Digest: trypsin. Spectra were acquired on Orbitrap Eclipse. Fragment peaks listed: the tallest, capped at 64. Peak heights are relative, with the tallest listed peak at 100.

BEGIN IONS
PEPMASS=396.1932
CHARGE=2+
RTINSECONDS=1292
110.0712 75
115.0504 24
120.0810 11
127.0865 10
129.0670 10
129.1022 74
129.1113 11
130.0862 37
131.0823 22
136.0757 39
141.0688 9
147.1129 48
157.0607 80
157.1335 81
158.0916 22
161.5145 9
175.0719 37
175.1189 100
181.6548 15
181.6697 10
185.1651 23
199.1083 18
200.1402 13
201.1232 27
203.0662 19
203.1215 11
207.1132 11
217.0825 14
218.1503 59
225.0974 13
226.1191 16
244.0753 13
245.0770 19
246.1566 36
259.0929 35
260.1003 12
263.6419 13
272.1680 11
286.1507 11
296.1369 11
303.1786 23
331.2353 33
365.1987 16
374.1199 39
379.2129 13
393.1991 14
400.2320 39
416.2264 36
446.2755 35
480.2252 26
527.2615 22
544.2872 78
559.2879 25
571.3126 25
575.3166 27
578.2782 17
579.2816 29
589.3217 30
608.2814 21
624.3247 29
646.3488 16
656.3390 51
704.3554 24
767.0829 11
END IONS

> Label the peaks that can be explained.
m/z 129.1022: y1-H2O
m/z 218.1503: y2
m/z 147.1129: y1
m/z 175.0719: a2
m/z 130.0862: y1-NH3
m/z 331.2353: y3
m/z 589.3217: y5
m/z 201.1232: y2-NH3
m/z 571.3126: y5-H2O
m/z 704.3554: y6
m/z 203.0662: b2
m/z 200.1402: y2-H2O

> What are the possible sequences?
SDEELAK
Confidence: almost certain

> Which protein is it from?
Putative thiosulfate sulfurtransferase (cysA1, P9WHF9), residues 210 to 216.